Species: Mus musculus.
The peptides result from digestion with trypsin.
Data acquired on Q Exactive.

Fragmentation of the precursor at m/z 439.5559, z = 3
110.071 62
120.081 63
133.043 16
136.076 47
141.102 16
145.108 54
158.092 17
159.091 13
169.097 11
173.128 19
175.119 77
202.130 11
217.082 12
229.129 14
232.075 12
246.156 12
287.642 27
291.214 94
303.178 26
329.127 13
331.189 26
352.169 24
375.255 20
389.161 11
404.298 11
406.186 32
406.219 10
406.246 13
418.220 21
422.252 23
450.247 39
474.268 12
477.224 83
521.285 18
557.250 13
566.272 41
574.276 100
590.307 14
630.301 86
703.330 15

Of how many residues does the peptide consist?
It has 10 residues.

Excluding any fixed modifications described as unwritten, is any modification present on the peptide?
Reportable modification: yes; an iTRAQ 4-plex tag on the N-terminus and carbamidomethylation on C8.

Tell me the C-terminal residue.
That is arginine (R).

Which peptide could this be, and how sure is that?
  [iTRAQ4plex]-WSPDIPAC[Carbamidomethyl]AR: 0.99

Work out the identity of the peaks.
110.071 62 unknown
120.081 63 unknown
133.043 16 Imm-C(cam)
136.076 47 unknown
141.102 16 int. PA-CO
145.108 54 whole tag
158.092 17 y1-NH3
159.091 13 Imm-W
169.097 11 int. PA
173.128 19 unknown
175.119 77 y1
202.130 11 unknown
217.082 12 unknown
229.129 14 y2-NH3
232.075 12 int. AC[Carbamidomethyl]
246.156 12 y2
287.642 27 y5²⁺
291.214 94 unknown
303.178 26 unknown
329.127 13 int. PAC[Carbamidomethyl]
331.189 26 b1
352.169 24 unknown
375.255 20 unknown
389.161 11 y3-NH3
404.298 11 unknown
406.186 32 y3
406.219 10 unknown
406.246 13 unknown
418.220 21 b2
422.252 23 unknown
450.247 39 unknown
474.268 12 unknown
477.224 83 y4
521.285 18 unknown
557.250 13 y5-NH3
566.272 41 unknown
574.276 100 y5
590.307 14 unknown
630.301 86 b4
703.330 15 unknown